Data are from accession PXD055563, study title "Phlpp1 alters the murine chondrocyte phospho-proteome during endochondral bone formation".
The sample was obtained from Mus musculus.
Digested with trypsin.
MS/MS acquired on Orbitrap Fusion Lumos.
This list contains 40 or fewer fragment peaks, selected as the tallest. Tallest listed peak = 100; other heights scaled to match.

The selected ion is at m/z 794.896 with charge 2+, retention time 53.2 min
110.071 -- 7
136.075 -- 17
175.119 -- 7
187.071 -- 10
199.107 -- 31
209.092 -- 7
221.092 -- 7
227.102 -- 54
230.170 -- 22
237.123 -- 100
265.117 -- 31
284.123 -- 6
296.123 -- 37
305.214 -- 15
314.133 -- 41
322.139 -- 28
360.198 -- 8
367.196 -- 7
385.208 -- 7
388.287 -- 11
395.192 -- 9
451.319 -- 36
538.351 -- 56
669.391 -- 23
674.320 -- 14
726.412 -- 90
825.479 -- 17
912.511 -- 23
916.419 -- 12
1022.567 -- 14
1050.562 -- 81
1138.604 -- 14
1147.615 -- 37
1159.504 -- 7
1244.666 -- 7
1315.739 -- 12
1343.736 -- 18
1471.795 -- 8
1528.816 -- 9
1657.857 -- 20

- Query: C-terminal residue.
  Lysine (K).

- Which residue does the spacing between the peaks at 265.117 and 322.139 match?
  The spacing of 57.022 matches glycine (G), whose residue mass is 57.021.

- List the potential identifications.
  TYGEPESVGMSK(+304.21) - 99%

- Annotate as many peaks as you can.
  136.075 Imm-Y | 187.071 GE internal | 199.107 EP-CO internal | 209.092 EP-H2O internal | 221.092 YG internal | 227.102 EP internal | 237.123 a2 | 265.117 b2 | 284.123 GEP internal | 296.123 PES-H2O internal | 305.214 cleaved tag | 314.133 PES internal | 322.139 b3 | 451.319 y1 | 538.351 y2 | 669.391 y3 | 726.412 y4 | 825.479 y5 | 912.511 y6 | 1138.604 y8

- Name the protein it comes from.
  Emerin (Emd, O08579), residues 105 to 116.

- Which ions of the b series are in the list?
  b2 and b3.

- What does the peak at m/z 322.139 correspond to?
  mz=322.139; ion=b3; description=the first 3 residues (TYG), charge 1+

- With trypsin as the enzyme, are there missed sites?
  No.